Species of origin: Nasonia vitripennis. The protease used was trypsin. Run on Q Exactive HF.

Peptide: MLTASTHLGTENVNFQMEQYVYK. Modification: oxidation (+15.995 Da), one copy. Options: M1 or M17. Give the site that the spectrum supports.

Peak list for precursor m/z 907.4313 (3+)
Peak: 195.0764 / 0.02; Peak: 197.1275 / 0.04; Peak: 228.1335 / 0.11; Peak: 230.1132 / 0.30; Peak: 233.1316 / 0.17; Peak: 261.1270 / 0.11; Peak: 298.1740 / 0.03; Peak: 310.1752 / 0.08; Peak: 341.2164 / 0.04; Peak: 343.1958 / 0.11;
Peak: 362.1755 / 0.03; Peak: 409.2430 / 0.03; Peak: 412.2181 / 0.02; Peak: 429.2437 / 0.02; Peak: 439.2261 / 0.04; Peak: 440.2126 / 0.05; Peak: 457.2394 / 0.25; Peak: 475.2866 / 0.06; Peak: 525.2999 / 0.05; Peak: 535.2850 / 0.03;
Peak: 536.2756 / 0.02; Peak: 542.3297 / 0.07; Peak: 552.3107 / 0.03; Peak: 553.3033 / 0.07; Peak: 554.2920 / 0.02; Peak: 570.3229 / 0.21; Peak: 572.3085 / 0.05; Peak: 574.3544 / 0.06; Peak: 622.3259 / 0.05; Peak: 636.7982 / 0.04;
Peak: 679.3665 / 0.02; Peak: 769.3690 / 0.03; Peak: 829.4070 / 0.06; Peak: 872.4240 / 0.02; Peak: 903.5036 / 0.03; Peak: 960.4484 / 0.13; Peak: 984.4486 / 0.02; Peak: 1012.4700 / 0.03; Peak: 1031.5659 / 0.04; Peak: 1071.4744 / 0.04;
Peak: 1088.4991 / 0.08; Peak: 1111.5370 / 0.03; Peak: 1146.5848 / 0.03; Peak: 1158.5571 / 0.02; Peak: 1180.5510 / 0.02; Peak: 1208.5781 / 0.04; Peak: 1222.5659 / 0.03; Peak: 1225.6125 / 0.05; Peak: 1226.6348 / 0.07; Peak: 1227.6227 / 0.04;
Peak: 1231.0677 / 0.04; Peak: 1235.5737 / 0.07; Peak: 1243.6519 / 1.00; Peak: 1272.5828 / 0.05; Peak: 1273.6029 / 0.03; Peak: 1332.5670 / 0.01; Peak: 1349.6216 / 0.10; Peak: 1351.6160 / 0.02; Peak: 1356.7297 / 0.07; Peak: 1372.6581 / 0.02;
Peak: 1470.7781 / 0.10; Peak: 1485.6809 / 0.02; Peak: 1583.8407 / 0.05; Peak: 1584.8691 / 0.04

Agreement with b2 at 261.1270, y7 at 960.4484 and y10 at 1349.6216 is found for M1 but not for M17. M1 is the modified position, so the peptide reads M[+15.9949]LTASTHLGTENVNFQMEQYVYK.

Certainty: high, 99%
Marked peaks:
mz,ion
233.13,a2
960.45,y7
261.13,b2
1349.62,y10
1088.50,y8
310.18,y2
1235.57,y9
829.41,y6
572.31,y4
1272.58,b12
1071.47,y8-NH3
439.23,int(STHL)
197.13,b2-CH4SO
636.80,b12²⁺
409.24,y3
298.17,b3-CH4SO
362.18,b3
1158.56,b11
1485.68,b14
Probably mixed in: TQLNIPDQETVVNTIK (2+), giving b2 230.11, b3 343.20, b4 457.24, y4 475.29, b5 570.32, y5 574.35, y9 1031.57, y11 1243.65, y12 1356.73, y13 1470.78